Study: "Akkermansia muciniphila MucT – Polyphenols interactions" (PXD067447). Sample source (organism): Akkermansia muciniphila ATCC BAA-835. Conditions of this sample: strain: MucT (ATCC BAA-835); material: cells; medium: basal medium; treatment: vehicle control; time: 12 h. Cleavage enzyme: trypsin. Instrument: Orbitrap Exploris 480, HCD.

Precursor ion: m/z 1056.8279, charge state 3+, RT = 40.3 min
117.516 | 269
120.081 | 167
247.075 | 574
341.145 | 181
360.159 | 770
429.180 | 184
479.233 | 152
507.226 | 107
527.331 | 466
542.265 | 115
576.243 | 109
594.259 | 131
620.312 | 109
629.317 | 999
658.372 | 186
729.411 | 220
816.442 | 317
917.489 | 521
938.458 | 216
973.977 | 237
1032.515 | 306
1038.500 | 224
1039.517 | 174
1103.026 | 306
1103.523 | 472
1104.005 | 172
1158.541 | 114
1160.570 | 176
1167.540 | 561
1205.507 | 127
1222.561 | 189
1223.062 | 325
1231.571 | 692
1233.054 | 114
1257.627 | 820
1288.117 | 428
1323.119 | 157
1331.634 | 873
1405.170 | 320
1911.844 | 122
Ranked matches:
- MDLFSLQEEEAREGFEPGADTSAMPLAAR	very strong, 99%
Modifications: none; Molecular formula: C135H210N36O48S2; Theoretical neutral mass: 3167.4540 Da; Precursor mass error: +2.5 ppm; Share of listed intensity explained: 91%; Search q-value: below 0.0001; Protein: Replication-associated recombination protein A (Amuc_0027, B2UL85); Protein's organism: Akkermansia muciniphila; Observed mass: 3167.462 Da
Ions assigned: 629.317 = y(13)^2; 1331.634 = y(25)^2; 1257.627 = y(13); 360.159 = b(3); 1231.571 = y(23)^2; 247.075 = b(2); 1167.540 = y(22)^2; 917.489 = y(9); 1103.523 = y(21)^2 M+1; 527.331 = y(5); 1288.117 = y(24)^2; 1223.062 = y(23)-17^2; 1405.170 = y(26)^2; 816.442 = y(8); 1103.026 = y(21)^2; 1032.515 = y(10); 973.977 = y(19)^2; 1038.500 = y(20)^2; 729.411 = y(7); 938.458 = y(18)^2; 1222.561 = y(23)-18^2; 658.372 = y(6); 341.145 = int(PGAD); 1160.570 = y(12); 120.081 = F immonium; 1323.119 = y(25)-17^2; 479.233 = a(4); 594.259 = b(5); 1205.507 = b(10)-17; 1911.844 = b(16); 1158.541 = y(22)-18^2; 620.312 = y(13)-18^2; 507.226 = b(4)